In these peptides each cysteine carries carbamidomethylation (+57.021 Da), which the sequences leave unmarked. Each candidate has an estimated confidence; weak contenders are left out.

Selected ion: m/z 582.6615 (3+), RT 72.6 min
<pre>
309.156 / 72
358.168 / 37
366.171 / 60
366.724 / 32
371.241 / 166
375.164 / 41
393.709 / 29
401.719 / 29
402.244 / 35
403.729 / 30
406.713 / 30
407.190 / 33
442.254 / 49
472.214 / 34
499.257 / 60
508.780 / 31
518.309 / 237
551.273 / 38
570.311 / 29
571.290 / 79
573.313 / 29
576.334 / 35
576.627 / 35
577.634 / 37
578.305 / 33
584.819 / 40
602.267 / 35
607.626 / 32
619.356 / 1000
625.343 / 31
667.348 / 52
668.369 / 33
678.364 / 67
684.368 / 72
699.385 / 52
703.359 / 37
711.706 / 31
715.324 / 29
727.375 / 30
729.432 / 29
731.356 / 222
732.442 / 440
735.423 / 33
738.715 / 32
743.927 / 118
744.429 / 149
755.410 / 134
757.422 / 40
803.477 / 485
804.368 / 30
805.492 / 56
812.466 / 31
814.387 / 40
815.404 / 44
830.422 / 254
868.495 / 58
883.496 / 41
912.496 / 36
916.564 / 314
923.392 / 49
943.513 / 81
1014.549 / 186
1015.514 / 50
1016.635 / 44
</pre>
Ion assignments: 371.241 is y3 +PVR; 518.309 is y4 +F; 619.356 is y5 +T; 732.442 is y6 +I; 366.724 is y6²⁺; 803.477 is y7 +A; 402.244 is y7²⁺; 916.564 is y8 +L; 743.927 is y13²⁺; 731.356 is b6; 830.422 is b7 +V; 943.513 is b8 +L; 1014.549 is b9 +A; 735.423 is y13-NH3²⁺; 551.273 is b5-NH3; 406.713 is b7-H2O²⁺; 499.257 is b9-NH3²⁺; 703.359 is a6; 309.156 is int(PPN); 571.290 is int(PPNYV); 684.368 is int(PPNYVL); 744.429 is y13²⁺ iso1
First choice: MKPPNYVLAITFPVR
Probability: 0.99
Runners-up: none in contention
Modified residues: none
Chemical formula: C83H132N20O19S
Calculated mass: 1744.9698 Da
Share of listed intensity explained: 71%
Cleavages seen: 8 of 14
Measured neutral mass: 1744.963 Da
Termini: one end was not made by the enzyme
Residues the ladder does not order: M1-K2, P3-Y6, P13-R15

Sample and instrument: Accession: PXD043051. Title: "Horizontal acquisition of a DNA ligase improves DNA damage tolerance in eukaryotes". The sample comes from Adineta vaga. The sample was digested using trypsin. Instrument used: timsTOF Pro.